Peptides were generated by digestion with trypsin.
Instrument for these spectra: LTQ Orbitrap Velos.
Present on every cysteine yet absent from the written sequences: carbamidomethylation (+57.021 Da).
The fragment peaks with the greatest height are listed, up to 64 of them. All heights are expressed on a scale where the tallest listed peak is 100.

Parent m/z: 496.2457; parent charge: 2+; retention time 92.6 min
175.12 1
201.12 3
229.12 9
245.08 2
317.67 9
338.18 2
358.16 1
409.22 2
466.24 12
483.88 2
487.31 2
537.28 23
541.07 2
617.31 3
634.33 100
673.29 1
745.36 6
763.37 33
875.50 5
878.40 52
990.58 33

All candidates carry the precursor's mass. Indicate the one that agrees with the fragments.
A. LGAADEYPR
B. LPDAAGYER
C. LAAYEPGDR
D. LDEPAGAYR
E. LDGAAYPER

D

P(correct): 99%
Fragment annotation: y1 at 175.12; y2 at 338.18; y3 at 409.22; y4 at 466.24; y5 at 537.28; y6 at 634.33; y6^2 at 317.67; y7 at 763.37; y8 at 878.40; b2 at 229.12; b3 at 358.16; y7-H2O at 745.36; a2 at 201.12; internal-DE at 245.08